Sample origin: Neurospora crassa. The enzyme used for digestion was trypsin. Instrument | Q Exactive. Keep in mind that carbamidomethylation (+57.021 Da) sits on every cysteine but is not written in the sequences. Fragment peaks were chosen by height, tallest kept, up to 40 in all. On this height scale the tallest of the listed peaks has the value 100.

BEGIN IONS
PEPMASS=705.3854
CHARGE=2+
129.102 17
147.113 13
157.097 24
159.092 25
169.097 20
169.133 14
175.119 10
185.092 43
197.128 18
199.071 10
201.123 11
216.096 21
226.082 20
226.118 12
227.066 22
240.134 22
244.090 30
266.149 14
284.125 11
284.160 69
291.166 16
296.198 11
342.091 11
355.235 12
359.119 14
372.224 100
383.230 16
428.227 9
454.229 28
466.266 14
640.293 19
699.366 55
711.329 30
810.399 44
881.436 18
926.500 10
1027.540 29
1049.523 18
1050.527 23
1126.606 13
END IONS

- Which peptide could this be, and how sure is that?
  1) SPVVTVQPTEPGAK, 0.99

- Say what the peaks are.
  y1 +K at 147.113; y4 +PGA at 372.224; y7 +PTE at 699.366; y9 +VQ at 926.500; y10 +T at 1027.540; y11 +V at 1126.606; b2 +SP at 185.092; b3 +V at 284.160; b4 +V at 383.230; y1-H2O at 129.102; y2-NH3 at 201.123; y8-NH3 at 810.399; b3-H2O at 266.149; b5-H2O at 466.266; a2 at 157.097; a4 at 355.235; int. PV-CO at 169.133; int. PV at 197.128; int. QP at 226.118; int. EPG at 284.125; int. PVV at 296.198

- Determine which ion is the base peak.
  What appears at m/z 372.224 is y4, namely the last 4 residues (PGAK), charge 1+.

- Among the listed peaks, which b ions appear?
  b2, b3 and b4.

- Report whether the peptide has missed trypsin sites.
  Zero missed sites.